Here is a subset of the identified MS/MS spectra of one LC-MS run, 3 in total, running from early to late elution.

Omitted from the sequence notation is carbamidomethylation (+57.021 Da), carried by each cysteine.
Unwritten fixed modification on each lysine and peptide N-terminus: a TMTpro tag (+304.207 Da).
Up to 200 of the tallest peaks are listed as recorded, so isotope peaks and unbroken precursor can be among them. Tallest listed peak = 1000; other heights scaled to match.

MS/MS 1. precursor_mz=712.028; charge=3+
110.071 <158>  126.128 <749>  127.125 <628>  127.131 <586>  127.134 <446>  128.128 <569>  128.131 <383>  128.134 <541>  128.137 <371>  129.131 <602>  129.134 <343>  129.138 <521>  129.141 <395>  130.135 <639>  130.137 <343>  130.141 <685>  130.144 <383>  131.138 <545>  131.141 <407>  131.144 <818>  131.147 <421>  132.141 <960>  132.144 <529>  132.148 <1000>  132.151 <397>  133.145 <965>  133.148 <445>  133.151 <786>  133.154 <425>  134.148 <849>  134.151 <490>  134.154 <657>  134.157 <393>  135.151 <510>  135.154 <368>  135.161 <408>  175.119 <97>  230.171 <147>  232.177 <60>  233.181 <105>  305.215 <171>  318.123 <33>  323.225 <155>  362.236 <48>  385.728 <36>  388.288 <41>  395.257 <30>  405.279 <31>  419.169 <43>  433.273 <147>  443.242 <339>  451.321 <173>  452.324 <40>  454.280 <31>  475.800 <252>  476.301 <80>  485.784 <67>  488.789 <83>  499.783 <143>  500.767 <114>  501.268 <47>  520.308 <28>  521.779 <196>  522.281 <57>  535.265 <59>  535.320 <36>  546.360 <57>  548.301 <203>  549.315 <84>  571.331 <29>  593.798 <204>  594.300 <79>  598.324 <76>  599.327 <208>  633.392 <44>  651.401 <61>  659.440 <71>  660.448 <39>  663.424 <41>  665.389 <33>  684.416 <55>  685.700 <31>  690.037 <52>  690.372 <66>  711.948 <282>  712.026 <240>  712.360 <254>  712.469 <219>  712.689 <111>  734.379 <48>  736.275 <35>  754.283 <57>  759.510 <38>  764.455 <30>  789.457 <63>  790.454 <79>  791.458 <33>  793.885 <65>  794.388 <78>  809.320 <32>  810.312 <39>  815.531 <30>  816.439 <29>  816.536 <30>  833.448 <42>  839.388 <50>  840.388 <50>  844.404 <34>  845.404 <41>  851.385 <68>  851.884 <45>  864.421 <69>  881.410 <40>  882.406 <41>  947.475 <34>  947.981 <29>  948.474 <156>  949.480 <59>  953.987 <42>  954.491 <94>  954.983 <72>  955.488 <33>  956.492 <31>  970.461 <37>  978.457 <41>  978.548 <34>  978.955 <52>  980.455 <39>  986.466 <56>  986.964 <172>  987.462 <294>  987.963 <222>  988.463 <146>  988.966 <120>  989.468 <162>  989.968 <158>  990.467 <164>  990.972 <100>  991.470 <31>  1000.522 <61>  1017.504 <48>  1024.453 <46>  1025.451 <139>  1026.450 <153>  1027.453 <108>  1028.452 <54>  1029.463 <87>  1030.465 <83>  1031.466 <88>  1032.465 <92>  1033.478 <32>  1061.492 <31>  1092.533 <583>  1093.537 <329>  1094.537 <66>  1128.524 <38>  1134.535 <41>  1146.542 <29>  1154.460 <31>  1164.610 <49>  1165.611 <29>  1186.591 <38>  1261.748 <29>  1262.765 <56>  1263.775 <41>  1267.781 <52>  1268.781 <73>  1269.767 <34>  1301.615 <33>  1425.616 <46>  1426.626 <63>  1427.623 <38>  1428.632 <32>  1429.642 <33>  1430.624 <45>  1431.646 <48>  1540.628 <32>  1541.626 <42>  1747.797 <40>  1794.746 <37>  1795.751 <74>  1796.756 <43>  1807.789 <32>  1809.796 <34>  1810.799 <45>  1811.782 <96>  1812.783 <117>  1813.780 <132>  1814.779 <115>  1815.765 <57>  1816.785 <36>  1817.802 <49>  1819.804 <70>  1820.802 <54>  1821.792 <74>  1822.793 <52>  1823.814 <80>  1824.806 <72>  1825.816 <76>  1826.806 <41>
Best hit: QDWVDGEPTEAEK with a sodium ion in place of a proton (+21.982 Da); the site is not settled
Est. probability: 90%
Labelled peaks: 126.128 -> reporter ion; 127.125 -> reporter ion; 127.131 -> reporter ion; 127.134 -> reporter ion; 128.128 -> reporter ion; 128.131 -> reporter ion; 128.134 -> reporter ion; 128.137 -> reporter ion; 129.131 -> reporter ion; 129.134 -> reporter ion; 129.138 -> reporter ion; 129.141 -> reporter ion; 130.135 -> reporter ion; 130.137 -> reporter ion; 130.141 -> reporter ion; 130.144 -> reporter ion; 131.138 -> reporter ion; 131.141 -> reporter ion; 131.144 -> reporter ion; 131.147 -> reporter ion; 132.141 -> reporter ion; 132.144 -> reporter ion; 132.148 -> reporter ion; 132.151 -> reporter ion; 133.145 -> reporter ion; 133.148 -> reporter ion; 133.151 -> reporter ion; 133.154 -> reporter ion; 134.148 -> reporter ion; 134.151 -> reporter ion; 134.154 -> reporter ion; 134.157 -> reporter ion; 135.151 -> reporter ion; 135.154 -> reporter ion; 135.161 -> reporter ion; 305.215 -> whole tag; 405.279 -> a1; 433.273 -> b1; 451.321 -> y1; 452.324 -> y1 iso1; 500.767 -> y6²⁺; 501.268 -> y6²⁺ iso1; 520.308 -> a2; 548.301 -> b2; 593.798 -> y8²⁺; 594.300 -> y8²⁺ iso1; 633.392 -> y3-H2O; 651.401 -> y3; 712.026 -> precursor³⁺; 712.360 -> precursor³⁺ iso1; 712.689 -> precursor³⁺ iso2; 734.379 -> b3; 793.885 -> y11²⁺; 794.388 -> y11²⁺ iso1; 833.448 -> b4; 948.474 -> b5; 949.480 -> b5 iso1; 1000.522 -> y6; 1134.535 -> b7; 1186.591 -> y8; 1301.615 -> y9

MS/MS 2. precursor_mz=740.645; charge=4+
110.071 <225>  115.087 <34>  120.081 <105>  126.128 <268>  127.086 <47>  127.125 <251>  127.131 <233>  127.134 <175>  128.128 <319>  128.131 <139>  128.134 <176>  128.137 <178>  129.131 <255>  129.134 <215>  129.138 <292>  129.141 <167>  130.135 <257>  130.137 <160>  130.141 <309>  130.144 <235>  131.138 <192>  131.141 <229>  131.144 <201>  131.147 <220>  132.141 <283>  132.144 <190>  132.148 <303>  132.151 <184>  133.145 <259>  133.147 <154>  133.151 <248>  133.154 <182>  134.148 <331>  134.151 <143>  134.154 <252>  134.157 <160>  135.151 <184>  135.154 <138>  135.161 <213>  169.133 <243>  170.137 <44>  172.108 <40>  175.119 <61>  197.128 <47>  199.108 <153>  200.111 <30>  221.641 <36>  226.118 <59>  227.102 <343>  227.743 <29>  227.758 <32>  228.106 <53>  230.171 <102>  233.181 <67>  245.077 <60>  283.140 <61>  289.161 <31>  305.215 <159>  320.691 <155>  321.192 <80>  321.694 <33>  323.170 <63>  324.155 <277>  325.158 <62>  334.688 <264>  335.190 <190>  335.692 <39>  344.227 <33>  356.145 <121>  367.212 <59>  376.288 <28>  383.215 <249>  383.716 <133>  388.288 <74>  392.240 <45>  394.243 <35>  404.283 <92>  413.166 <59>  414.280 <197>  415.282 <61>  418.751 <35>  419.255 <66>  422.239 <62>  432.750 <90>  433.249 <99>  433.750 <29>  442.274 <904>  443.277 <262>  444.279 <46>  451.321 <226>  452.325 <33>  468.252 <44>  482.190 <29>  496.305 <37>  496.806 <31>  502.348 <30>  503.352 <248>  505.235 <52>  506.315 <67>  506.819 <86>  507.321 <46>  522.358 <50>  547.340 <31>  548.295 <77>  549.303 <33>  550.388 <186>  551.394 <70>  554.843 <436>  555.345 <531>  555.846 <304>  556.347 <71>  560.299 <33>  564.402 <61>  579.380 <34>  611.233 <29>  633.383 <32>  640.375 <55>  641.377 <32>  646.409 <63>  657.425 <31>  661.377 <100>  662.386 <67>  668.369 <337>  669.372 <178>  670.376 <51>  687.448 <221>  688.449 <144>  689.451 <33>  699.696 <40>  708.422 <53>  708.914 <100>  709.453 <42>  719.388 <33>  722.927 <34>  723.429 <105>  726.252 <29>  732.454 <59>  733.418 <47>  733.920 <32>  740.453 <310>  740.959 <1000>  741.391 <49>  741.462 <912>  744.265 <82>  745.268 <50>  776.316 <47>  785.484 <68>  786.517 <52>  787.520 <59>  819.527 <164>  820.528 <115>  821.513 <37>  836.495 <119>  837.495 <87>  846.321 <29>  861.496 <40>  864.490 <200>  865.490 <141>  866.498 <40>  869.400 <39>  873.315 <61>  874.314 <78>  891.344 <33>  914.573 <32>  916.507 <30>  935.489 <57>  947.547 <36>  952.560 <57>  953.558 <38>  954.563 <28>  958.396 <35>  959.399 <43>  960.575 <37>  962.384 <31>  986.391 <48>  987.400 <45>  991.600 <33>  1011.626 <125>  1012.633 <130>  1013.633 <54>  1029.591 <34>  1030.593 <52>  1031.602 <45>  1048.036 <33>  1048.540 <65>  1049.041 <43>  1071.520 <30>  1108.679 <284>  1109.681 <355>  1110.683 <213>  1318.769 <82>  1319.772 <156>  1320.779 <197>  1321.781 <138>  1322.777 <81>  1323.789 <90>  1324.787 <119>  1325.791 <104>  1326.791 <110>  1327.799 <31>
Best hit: HPEPVPEEGSEDELPPQVHKV at M+2
Est. probability: 99%
Labelled peaks: 110.071 -> H immonium; 126.128 -> reporter ion; 127.125 -> reporter ion; 127.131 -> reporter ion; 127.134 -> reporter ion; 128.128 -> reporter ion; 128.131 -> reporter ion; 128.134 -> reporter ion; 128.137 -> reporter ion; 129.131 -> reporter ion; 129.134 -> reporter ion; 129.138 -> reporter ion; 129.141 -> reporter ion; 130.135 -> reporter ion; 130.137 -> reporter ion; 130.141 -> reporter ion; 130.144 -> reporter ion; 131.138 -> reporter ion; 131.141 -> reporter ion; 131.144 -> reporter ion; 131.147 -> reporter ion; 132.141 -> reporter ion; 132.144 -> reporter ion; 132.148 -> reporter ion; 132.151 -> reporter ion; 133.145 -> reporter ion; 133.147 -> reporter ion; 133.151 -> reporter ion; 133.154 -> reporter ion; 134.148 -> reporter ion; 134.151 -> reporter ion; 134.154 -> reporter ion; 134.157 -> reporter ion; 135.151 -> reporter ion; 135.154 -> reporter ion; 135.161 -> reporter ion; 221.641 -> b1²⁺; 305.215 -> whole tag; 323.170 -> internal PPQ; 324.155 -> internal PEP; 325.158 -> internal PEP iso1; 334.688 -> b3²⁺; 335.190 -> b3²⁺ iso1; 335.692 -> b3²⁺ iso2; 344.227 -> y3²⁺; 356.145 -> internal PEE; 383.215 -> b4²⁺; 383.716 -> b4²⁺ iso1; 413.166 -> internal PEEG; 414.280 -> a1; 415.282 -> a1 iso1; 422.239 -> internal PPQV; 432.750 -> b5²⁺; 433.249 -> b5²⁺ iso1; 433.750 -> b5²⁺ iso2; 442.274 -> b1; 443.277 -> b1 iso1; 444.279 -> b1 iso2; 506.315 -> y6²⁺; 506.819 -> y6²⁺ iso1; 507.321 -> y6²⁺ iso2; 550.388 -> y2; 551.394 -> y2 iso1; 554.843 -> y7²⁺; 555.345 -> y7²⁺ iso1; 555.846 -> y7²⁺ iso2; 556.347 -> y7²⁺ iso3; 640.375 -> a3; 641.377 -> a3 iso1; 668.369 -> b3; 669.372 -> b3 iso1; 670.376 -> b3 iso2; 687.448 -> y3; 688.449 -> y3 iso1; 689.451 -> y3 iso2; 733.418 -> y10²⁺; 733.920 -> y10²⁺ iso1; 786.517 -> y4; 787.520 -> y4 iso1; 836.495 -> a5; 837.495 -> a5 iso1; 864.490 -> b5; 865.490 -> b5 iso1; 866.498 -> b5 iso2; 914.573 -> y5; 991.600 -> internal PPQVHK; 1011.626 -> y6; 1012.633 -> y6 iso1; 1013.633 -> y6 iso2; 1108.679 -> y7; 1109.681 -> y7 iso1; 1110.683 -> y7 iso2

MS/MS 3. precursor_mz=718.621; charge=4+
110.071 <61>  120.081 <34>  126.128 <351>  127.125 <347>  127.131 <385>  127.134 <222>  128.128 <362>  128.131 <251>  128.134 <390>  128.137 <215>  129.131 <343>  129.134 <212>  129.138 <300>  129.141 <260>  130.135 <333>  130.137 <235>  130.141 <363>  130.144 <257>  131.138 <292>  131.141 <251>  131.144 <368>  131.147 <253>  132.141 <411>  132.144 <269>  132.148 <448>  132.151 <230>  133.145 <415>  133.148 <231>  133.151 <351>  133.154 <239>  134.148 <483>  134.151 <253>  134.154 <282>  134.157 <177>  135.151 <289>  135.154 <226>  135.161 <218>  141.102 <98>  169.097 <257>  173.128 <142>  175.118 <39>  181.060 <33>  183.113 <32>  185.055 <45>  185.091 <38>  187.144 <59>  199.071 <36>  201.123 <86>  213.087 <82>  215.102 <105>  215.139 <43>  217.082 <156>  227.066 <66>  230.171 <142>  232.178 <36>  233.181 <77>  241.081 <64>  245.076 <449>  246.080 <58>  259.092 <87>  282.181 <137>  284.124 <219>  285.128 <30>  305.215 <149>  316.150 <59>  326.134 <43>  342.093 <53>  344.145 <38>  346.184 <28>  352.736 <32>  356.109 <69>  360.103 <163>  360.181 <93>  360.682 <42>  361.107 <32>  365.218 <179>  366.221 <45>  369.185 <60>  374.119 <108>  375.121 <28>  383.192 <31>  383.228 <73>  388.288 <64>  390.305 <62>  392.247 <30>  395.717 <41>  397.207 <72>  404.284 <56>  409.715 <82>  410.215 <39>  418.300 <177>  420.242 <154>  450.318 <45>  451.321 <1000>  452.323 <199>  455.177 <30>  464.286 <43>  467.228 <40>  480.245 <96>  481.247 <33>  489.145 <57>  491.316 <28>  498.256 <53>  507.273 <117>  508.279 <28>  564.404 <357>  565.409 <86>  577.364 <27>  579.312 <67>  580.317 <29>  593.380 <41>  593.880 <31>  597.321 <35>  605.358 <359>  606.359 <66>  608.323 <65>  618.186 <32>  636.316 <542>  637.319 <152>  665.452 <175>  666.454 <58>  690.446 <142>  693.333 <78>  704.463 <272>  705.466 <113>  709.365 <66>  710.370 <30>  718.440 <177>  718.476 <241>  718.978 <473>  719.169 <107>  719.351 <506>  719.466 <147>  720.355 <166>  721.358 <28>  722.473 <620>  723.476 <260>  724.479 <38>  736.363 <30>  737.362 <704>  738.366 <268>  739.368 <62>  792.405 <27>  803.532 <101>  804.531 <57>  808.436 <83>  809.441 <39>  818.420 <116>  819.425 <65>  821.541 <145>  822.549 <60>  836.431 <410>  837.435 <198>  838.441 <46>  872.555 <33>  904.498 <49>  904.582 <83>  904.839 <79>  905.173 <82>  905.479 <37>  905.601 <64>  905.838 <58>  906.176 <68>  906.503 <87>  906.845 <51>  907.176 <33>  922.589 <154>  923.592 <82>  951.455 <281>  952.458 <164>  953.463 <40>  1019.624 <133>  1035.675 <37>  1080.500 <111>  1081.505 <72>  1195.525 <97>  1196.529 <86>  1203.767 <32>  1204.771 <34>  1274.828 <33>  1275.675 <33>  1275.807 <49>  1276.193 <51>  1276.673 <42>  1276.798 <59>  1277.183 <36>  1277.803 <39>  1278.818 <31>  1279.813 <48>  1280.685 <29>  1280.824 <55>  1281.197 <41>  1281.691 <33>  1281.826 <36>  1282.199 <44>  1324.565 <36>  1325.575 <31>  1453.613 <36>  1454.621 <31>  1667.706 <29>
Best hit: DSETVDEDEEVDPALTVGTIK at M+1
Est. probability: 99%
Labelled peaks: 126.128 -> reporter ion; 127.125 -> reporter ion; 127.131 -> reporter ion; 127.134 -> reporter ion; 128.128 -> reporter ion; 128.131 -> reporter ion; 128.134 -> reporter ion; 128.137 -> reporter ion; 129.131 -> reporter ion; 129.134 -> reporter ion; 129.138 -> reporter ion; 129.141 -> reporter ion; 130.135 -> reporter ion; 130.137 -> reporter ion; 130.141 -> reporter ion; 130.144 -> reporter ion; 131.138 -> reporter ion; 131.141 -> reporter ion; 131.144 -> reporter ion; 131.147 -> reporter ion; 132.141 -> reporter ion; 132.144 -> reporter ion; 132.148 -> reporter ion; 132.151 -> reporter ion; 133.145 -> reporter ion; 133.148 -> reporter ion; 133.151 -> reporter ion; 133.154 -> reporter ion; 134.148 -> reporter ion; 134.151 -> reporter ion; 134.154 -> reporter ion; 134.157 -> reporter ion; 135.151 -> reporter ion; 135.154 -> reporter ion; 135.161 -> reporter ion; 141.102 -> internal PA-CO; 169.097 -> internal PA; 173.128 -> internal TV-CO; 183.113 -> internal TV-H2O; 185.091 -> internal DP-CO; 187.144 -> internal LT-CO; 199.071 -> internal SE-H2O; 201.123 -> internal TV; 213.087 -> internal DP; 215.102 -> internal VD; 215.139 -> internal LT; 217.082 -> internal SE; 227.066 -> internal DE-H2O; 241.081 -> internal EE-H2O; 245.076 -> internal DE; 246.080 -> internal DE iso1; 259.092 -> internal EE; 282.181 -> internal PAL; 284.124 -> internal DPA; 285.128 -> internal DPA iso1; 305.215 -> whole tag; 316.150 -> internal TVD; 326.134 -> internal VDE-H2O; 342.093 -> internal DED-H2O; 344.145 -> internal VDE; 352.736 -> y4-H2O²⁺; 356.109 -> internal EDE-H2O; 360.103 -> internal DED; 361.107 -> internal DED iso1; 374.119 -> internal EDE; 375.121 -> internal EDE iso1; 383.192 -> internal VDPA; 383.228 -> internal PALT; 392.247 -> a1; 397.207 -> internal DPAL; 420.242 -> b1; 451.321 -> y1; 452.323 -> y1 iso1; 489.145 -> internal DEDE; 507.273 -> b2; 508.279 -> b2 iso1; 564.404 -> y2; 565.409 -> y2 iso1; 593.380 -> y9-H2O²⁺; 593.880 -> y9-H2O²⁺ iso1; 608.323 -> a3; 636.316 -> b3; 637.319 -> b3 iso1; 665.452 -> y3; 666.454 -> y3 iso1; 704.463 -> y4-H2O; 705.466 -> y4-H2O iso1; 709.365 -> a4; 710.370 -> a4 iso1; 722.473 -> y4; 723.476 -> y4 iso1; 724.479 -> y4 iso2; 737.362 -> b4; 738.366 -> b4 iso1; 739.368 -> b4 iso2; 803.532 -> y5-H2O; 804.531 -> y5-H2O iso1; 808.436 -> a5; 809.441 -> a5 iso1; 818.420 -> b5-H2O; 819.425 -> b5-H2O iso1; 821.541 -> y5; 822.549 -> y5 iso1; 836.431 -> b5; 837.435 -> b5 iso1; 838.441 -> b5 iso2; 904.582 -> y6-H2O; 922.589 -> y6; 923.592 -> y6 iso1; 951.455 -> b6; 952.458 -> b6 iso1; 953.463 -> b6 iso2; 1035.675 -> y7; 1080.500 -> b7; 1081.505 -> b7 iso1; 1195.525 -> b8; 1196.529 -> b8 iso1; 1203.767 -> y9; 1204.771 -> y9 iso1; 1324.565 -> b9; 1325.575 -> b9 iso1; 1453.613 -> b10; 1454.621 -> b10 iso1; 1667.706 -> b12

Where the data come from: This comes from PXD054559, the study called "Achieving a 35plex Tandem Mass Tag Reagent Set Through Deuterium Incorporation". Species: Homo sapiens. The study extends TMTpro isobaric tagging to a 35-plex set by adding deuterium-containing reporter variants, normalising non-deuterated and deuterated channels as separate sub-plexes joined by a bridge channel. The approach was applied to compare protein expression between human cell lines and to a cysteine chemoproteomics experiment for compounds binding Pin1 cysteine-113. Sample details: material: cells. Digestion protease: trypsin. How were the ions fragmented? By HCD.